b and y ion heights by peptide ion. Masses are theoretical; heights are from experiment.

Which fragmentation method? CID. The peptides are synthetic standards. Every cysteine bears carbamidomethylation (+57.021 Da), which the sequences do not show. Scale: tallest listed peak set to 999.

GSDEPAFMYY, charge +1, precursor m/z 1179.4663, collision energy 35
557.220 50 b6
623.253 30 y4
704.289 220 b7
791.343 519 y6
835.329 589 b8
920.386 30 y7
998.392 999 b9

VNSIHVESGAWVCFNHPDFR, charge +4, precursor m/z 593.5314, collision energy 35
214.119 40 b2
322.187 260 y2
390.206 10 b7^2
393.188 10 y6^2
397.850 40 y9^3
433.722 20 b8^2
459.877 170 y10^3
462.233 20 b9^2
466.722 50 y7^2
483.556 60 y11^3
497.751 60 b10^2
531.574 40 y13^3
534.267 50 y4
546.738 310 y8^2
551.294 30 b5
574.588 10 y14^3
607.611 10 y15^3
640.325 70 b12^2
650.362 10 b6
653.297 90 y16^3
671.326 20 y5
683.979 60 b18^3
689.311 320 y10^2
690.992 140 y17^3
720.340 999 b13^2
724.830 50 y11^2
753.341 110 y12^2
758.017 659 y19^3
779.405 20 b7
785.369 20 y6
796.857 130 y13^2
861.378 50 y14^2
866.437 20 b8
910.912 20 y15^2
919.426 60 b16^2
923.458 10 b9
932.437 20 y7
967.952 20 b17^2
979.442 20 y16^2
994.495 70 b10
1180.575 20 b11

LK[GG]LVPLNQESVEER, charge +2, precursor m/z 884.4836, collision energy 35
304.162 10 y2
356.229 40 b2
433.204 20 y3
438.707 10 y7^2
469.313 60 b3
568.382 300 b4
600.796 10 y10^2
619.305 30 y5
748.347 20 y6
778.519 20 b6
827.942 50 y13^2
876.406 10 y7
990.449 30 y8
1020.620 10 b8
1103.533 10 y9
1149.663 20 b9
1200.585 999 y10
1299.654 120 y11
1335.763 10 b11
1412.738 130 y12
1464.806 10 b12

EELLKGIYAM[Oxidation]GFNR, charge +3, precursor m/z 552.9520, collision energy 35
175.119 40 y1
247.130 20 y4^2
259.092 30 b2
289.162 180 y2
307.181 20 b5^2
320.647 390 y5^2
356.166 539 y6^2
372.177 10 b3
436.230 200 y3
437.697 669 y7^2
473.766 30 b8^2
493.252 999 y4
494.239 240 y8^2
522.750 400 y9^2
582.802 30 b10^2
586.798 639 y10^2
611.313 10 b11^2
613.356 10 b5
640.287 559 y5
643.340 330 y11^2
670.377 10 b6
699.882 370 y12^2
711.324 180 y6
764.403 10 y13^2
783.461 20 b7
874.388 120 y7